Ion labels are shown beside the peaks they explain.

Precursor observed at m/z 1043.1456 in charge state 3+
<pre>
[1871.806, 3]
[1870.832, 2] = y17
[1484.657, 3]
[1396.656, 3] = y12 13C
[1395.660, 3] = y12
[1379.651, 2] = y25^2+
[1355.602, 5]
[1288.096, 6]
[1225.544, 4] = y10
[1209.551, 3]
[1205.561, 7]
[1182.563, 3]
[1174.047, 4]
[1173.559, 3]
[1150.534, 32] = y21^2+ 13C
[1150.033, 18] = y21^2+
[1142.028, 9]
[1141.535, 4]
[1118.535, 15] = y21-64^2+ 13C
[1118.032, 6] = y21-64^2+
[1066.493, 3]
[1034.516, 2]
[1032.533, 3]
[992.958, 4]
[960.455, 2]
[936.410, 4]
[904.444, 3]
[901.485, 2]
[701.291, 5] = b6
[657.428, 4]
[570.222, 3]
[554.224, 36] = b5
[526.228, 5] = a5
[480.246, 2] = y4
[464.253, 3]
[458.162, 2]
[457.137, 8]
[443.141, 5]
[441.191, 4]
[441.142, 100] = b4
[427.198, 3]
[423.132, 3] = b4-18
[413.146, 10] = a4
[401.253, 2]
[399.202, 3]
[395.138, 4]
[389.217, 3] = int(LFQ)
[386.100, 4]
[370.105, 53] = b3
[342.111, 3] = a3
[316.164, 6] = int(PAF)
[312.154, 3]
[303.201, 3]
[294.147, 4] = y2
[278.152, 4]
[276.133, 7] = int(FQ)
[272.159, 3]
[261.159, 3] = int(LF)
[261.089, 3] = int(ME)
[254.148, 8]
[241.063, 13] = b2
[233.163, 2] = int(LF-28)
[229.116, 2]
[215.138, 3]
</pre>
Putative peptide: C[+39.9949]PEALFQPAFLGMESAGIHETTYNSVM[+15.9949]K (confidence 35%)

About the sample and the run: Organism: Trichoplax sp. H2. Experimental condition: material: whole animals. Cleavage enzyme: trypsin. Measured on Q Exactive (HCD).